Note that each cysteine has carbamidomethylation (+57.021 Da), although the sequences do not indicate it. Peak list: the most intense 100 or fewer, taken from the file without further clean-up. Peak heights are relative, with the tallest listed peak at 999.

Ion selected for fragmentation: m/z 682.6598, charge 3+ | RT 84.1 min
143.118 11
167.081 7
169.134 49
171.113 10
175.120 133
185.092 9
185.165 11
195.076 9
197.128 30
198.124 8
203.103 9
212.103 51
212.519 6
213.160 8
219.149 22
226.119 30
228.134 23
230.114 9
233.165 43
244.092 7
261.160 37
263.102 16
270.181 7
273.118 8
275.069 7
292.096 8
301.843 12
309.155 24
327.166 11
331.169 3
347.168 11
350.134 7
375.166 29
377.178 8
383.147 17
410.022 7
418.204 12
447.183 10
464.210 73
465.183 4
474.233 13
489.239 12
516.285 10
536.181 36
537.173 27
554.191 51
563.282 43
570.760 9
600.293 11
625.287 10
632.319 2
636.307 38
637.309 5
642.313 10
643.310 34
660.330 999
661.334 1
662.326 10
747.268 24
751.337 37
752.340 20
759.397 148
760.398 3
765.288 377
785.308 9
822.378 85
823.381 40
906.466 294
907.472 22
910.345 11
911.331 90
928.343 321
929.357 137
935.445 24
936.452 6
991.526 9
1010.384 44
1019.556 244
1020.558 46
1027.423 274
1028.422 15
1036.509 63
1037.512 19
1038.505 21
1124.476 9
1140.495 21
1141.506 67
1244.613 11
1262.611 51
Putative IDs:
1. QM[+31.9898]FDPNYVLFVPVSSDR (prob. 0.85)
2. other (prob. 0.15)
Mods: dioxidation on M2
Monoisotopic mass: 2044.9564 Da
Error: +0.6 ppm
Intensity explained: 79%
Cleavages seen: 12 of 16
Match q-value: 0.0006
Precursor neutral mass: 2044.958 Da
Residues whose order the peaks leave open: Q1-M2, F3-D4, P5-N6, S15-D16
Peak labels: 175.120 y1+ | 377.178 y3+ | 464.210 y4+ | 563.282 y5+ | 660.330 y6+ | 759.397 y7+ | 906.466 y8+ | 1019.556 y9+ | 292.096 b2+ | 554.191 b4+ | 765.288 b6+ | 928.343 b7+ | 1027.423 b8+ | 1140.495 b9+ | 273.118 y2-NH3+ | 447.183 y4-NH3+ | 642.313 y6-H2O+ | 643.310 y6-NH3+ | 275.069 b2-NH3+ | 536.181 b4-H2O+ | 537.173 b4-NH3+ | 747.268 b6-H2O+ | 910.345 b7-H2O+ | 911.331 b7-NH3+ | 1010.384 b8-NH3+ | 169.134 internal VP-CO | 185.165 internal VL-CO | 197.128 internal VP | 212.103 internal PN | 213.160 internal VL | 233.165 internal LF-CO | 261.160 internal LF | 263.102 internal FD | 375.166 internal PNY | 474.233 internal PNYV | 661.334 y6+ 13C | 760.398 y7+ 13C | 907.472 y8+ 13C | 1020.558 y9+ 13C | 1028.422 b8+ 13C

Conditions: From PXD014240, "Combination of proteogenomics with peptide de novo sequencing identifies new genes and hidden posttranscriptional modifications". organism=Sordaria macrospora. Recorded for this sample: strain: R19027 (wild type); genotype: wild type; genome: PRJNA391581; material: mycelium; time: 7 days; medium: BMM liquid medium; method: trypsin digestion, pH 8. Cleavage enzyme: trypsin.